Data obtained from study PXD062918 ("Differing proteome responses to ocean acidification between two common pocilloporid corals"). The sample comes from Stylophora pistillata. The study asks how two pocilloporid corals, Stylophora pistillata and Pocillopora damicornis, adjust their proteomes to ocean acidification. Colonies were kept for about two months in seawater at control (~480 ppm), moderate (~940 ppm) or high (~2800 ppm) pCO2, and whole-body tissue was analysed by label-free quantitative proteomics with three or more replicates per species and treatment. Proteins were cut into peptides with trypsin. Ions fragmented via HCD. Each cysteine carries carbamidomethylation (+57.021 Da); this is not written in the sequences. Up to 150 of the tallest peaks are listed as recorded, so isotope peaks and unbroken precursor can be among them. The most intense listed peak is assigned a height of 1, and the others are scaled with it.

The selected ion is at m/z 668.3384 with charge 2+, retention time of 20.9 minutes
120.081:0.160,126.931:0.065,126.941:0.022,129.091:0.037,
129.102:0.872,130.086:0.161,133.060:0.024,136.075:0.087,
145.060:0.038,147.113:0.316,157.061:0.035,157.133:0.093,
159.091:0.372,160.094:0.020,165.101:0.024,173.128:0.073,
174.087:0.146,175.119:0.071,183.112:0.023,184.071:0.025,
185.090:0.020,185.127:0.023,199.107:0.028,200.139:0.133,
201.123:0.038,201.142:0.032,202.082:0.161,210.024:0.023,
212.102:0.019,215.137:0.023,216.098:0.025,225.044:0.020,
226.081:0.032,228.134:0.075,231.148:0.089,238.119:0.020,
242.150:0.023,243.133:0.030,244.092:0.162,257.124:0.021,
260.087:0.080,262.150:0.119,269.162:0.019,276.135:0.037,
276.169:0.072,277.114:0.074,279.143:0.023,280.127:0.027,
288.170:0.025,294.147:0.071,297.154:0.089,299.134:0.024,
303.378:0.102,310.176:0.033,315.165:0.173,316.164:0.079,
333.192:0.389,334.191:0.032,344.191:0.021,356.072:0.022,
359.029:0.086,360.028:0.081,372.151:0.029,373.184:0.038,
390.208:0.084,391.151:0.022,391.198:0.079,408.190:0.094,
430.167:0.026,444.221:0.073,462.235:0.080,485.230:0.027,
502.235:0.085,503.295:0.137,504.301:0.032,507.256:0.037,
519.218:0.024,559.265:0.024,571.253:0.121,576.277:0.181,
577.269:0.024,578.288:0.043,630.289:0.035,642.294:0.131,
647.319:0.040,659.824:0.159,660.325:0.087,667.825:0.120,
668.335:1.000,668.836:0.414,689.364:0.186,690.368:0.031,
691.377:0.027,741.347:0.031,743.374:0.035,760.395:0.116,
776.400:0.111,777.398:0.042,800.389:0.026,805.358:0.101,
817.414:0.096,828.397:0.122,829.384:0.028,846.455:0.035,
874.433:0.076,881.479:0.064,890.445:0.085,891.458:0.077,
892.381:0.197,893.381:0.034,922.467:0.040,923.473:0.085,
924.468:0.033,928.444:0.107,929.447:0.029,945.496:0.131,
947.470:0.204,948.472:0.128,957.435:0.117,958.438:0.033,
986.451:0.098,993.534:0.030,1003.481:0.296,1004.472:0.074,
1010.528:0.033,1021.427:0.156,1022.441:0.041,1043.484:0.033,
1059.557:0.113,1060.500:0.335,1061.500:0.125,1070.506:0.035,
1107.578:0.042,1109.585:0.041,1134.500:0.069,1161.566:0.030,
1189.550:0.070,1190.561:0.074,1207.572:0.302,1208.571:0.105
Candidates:
1. KFDQQINEWK - 99%
Monoisotopic mass: 1334.6619 Da; Precursor error: +0.3 ppm; Cleavages seen: 9 of 9; Species: Stylophora pistillata
Ions assigned:
imm(F) 120.081
y1-H2O 129.102
y1-NH3 130.086
y1 147.113
imm(W) 159.091
imm(W) isotope 160.094
internal IN-CO 200.139
internal IN-CO isotope 201.142
internal DQ-CO 216.098
internal IN 228.134
internal QI 242.150
internal DQ 244.092
internal QQ 257.124
b2 276.169
y2-NH3 316.164
y2 333.192
internal DQQ 372.151
b3-H2O 373.184
b3 391.198
y3-H2O 444.221
y3 462.235
b4-NH3 502.235
internal FDQQ 519.218
y4 576.277
b5-NH3 630.289
b5 647.319
prec-NH3 2+ 659.824
prec-NH3 2+ isotope 660.325
prec 2+ 668.335
prec 2+ isotope 668.836
y5 689.364
y5 isotope 690.368
y5 2nd isotope 691.377
b6-NH3 743.374
b6 760.395
y6-NH3 800.389
y6 817.414
b7 874.433
y7-NH3 928.444
y7-NH3 isotope 929.447
y7 945.496
b8-NH3 986.451
b8 1003.481
y8-NH3 1043.484
y8 1060.500
y8 isotope 1061.500
a9 1161.566
b9 1189.550
y9-NH3 1190.561
y9 1207.572
y9 isotope 1208.571
Probable second peptide in the scan: NSLESYAYNM(+15.99)K/2 at m/z 668.30, with b2 202.082, y2 294.147, b3 315.165, y3 408.190, y4 571.253, y5 642.294, y6 805.358, y7 892.381, y8 1021.427